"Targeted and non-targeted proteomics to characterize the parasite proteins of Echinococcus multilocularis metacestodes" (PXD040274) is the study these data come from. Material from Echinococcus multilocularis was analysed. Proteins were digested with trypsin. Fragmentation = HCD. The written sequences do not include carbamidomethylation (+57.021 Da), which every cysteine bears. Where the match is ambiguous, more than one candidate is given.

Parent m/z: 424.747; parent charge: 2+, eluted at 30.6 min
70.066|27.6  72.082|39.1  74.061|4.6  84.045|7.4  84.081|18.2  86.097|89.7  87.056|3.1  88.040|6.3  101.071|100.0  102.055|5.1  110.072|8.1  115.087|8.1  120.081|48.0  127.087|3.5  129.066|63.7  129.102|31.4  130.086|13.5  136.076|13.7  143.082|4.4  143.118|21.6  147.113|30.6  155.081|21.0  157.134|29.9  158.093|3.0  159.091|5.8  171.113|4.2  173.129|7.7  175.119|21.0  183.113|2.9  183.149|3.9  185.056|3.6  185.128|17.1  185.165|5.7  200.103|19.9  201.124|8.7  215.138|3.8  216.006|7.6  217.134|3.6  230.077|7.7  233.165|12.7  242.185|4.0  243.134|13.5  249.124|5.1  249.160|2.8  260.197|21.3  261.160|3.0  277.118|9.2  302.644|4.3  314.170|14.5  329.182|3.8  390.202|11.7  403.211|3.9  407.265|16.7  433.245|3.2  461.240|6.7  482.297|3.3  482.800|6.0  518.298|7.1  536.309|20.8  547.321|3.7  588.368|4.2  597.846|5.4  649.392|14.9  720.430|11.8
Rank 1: GAALEFLK
Estimated confidence: 0.99
Runners-up: -
Modified residues: none
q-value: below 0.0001
From protein: Stress-induced-phosphoprotein 1 (EmuJ_000264900, A0A087W2F4)
Precursor neutral mass: 847.479 Da
Order not shown by the fragments: G1-A2
Annotated peaks: 84.045 = imm E-18, 84.081 = imm K-17, 86.097 = imm L/I, 101.071 = a2, 102.055 = imm E, 115.087 = int AA-28, 120.081 = imm F, 129.066 = b2, 129.102 = y1-18, 130.086 = y1-17, 143.082 = int AA, 147.113 = y1, 157.134 = int AL-28, 185.128 = int AL, 200.103 = b3, 215.138 = int LE-28, 233.165 = int FL-28, 242.185 = y2-18, 243.134 = int LE, 249.124 = int EF-28, 260.197 = y2, 261.160 = int FL, 277.118 = int EF, 314.170 = int ALE, 390.202 = int LEF, 407.265 = y3, 461.240 = int ALEF, 518.298 = y4-18, 536.309 = y4, 649.392 = y5, 720.430 = y6